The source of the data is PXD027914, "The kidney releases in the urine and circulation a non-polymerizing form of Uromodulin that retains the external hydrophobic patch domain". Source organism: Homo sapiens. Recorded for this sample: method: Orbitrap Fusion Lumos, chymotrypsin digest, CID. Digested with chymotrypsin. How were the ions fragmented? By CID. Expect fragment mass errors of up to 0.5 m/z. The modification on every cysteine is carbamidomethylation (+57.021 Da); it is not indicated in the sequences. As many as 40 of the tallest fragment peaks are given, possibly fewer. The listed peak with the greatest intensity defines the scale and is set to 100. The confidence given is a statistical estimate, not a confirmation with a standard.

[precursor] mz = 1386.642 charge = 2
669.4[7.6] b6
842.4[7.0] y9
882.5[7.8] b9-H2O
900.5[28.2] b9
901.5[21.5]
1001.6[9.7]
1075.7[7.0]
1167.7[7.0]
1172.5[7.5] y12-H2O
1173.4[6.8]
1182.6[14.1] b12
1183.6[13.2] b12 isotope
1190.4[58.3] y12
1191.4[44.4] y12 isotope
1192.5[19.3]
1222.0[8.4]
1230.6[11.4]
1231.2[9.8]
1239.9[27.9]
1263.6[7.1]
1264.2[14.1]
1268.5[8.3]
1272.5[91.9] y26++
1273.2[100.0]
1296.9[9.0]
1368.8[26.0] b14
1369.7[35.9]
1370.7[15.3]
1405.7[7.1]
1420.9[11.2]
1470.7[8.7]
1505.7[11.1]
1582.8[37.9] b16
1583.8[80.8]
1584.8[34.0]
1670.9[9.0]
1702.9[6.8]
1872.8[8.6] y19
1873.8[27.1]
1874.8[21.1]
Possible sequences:
- TQPRSVSGSPGQSVTISCTGTSSDVGGY 90%
Modified residues: only the fixed ones
Formula: C112H182N34O46S
Calculated mass: 2771.2668 Da
Explained intensity: 40%
Backbone bonds with an ion: 7 of 27
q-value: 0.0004
From protein: Immunoglobulin lambda variable 2-11 (IGLV2-11, P01706)
Protein positions: 24-51
Taxon: Homo sapiens
Stretches of unproven order: T1-Q2, P3-V6, S7-S9, P10-Q12, S13-V14, T15-I16, S17-T19, G20-Y28